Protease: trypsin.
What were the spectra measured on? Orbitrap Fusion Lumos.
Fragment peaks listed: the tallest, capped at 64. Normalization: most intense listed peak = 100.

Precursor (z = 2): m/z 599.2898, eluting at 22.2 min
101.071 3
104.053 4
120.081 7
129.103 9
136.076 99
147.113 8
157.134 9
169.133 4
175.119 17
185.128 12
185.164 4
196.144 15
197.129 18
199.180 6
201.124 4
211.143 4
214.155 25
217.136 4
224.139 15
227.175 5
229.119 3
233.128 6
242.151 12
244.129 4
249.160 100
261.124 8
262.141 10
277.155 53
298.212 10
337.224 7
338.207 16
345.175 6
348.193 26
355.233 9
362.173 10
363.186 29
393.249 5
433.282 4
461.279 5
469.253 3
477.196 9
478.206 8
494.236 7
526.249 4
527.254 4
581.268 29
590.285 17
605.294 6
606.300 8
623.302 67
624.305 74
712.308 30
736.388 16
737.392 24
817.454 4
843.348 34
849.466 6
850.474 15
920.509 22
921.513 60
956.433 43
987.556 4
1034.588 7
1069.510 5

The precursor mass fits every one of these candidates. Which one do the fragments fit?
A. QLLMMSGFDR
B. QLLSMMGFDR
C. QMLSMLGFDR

Candidate A. Match counts for b and y ions: 9 for A, 7 for B and 3 for C.

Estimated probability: 99%
Assignments: a1 (101.071), imm(M) (104.053), imm(F) (120.081), y1 (175.119), a2 (214.155), b2-H2O (224.139), b2 (242.151), b3-H2O (337.224), b3-NH3 (338.207), b3 (355.233), b4-NH3 (469.253), y4 (494.236), y5 (581.268), precursor-H2O^2 (590.285), y6 (712.308), y7 (843.348), y8 (956.433), y9 (1069.510)
Probably mixed in: YLALLPYTDK [z=2] - y1 (147.113), y2 (262.141), b2 (277.155), b3 (348.193), y3 (363.186), b4 (461.279), y4 (526.249), y5 (623.302), y6 (736.388), y8 (920.509)